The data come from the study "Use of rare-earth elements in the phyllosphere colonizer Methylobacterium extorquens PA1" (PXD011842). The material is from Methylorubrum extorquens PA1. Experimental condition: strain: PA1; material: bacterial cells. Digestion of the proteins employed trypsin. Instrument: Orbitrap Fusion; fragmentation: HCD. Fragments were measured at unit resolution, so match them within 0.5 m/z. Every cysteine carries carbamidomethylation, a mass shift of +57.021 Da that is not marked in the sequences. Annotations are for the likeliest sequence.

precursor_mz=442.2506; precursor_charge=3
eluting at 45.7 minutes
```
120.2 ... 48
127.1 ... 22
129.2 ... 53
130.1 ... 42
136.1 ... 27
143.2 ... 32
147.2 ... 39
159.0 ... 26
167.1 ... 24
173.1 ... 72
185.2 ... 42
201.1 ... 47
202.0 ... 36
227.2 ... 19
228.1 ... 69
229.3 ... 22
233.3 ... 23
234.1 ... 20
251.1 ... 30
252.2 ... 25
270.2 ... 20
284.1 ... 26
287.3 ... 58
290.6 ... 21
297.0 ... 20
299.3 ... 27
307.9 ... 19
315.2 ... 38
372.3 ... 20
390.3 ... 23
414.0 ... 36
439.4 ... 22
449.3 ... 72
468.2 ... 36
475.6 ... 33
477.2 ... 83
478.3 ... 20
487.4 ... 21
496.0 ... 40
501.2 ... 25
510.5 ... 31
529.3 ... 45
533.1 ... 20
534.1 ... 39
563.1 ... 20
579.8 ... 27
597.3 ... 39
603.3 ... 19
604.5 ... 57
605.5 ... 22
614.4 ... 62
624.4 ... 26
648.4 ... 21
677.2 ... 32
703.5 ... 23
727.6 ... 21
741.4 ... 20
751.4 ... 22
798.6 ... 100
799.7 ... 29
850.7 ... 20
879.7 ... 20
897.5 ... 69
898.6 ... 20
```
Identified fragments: {"y(1) +K": 147.2, "y(2)++ +W": 167.1, "y(3) +G": 390.3, "y(4) +S": 477.2, "y(5) +H": 614.4, "y(5)++": 307.9, "y(8) +VAI": 897.5, "y(8)++": 449.3, "y(10)++ +GI": 534.1, "y(11)++ +G": 563.1, "b(2) +LS": 201.1, "b(4) +GG": 315.2, "b(10)++": 468.2, "a(2)": 173.1, "imm W": 159.0, "y(4) iso1": 478.3, "y(8) iso1": 898.6}
Candidates, best first:
#1 LSGGIVAIHSGWK, 0.99
PTMs: none | Theoretical neutral mass: 1323.7299 Da | Mass error: +0.0 ppm | Matched intensity: 32% | Bonds covered: 9 of 12 | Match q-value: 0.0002 | Taxon: Methylorubrum extorquens | Observed mass: 1323.730 Da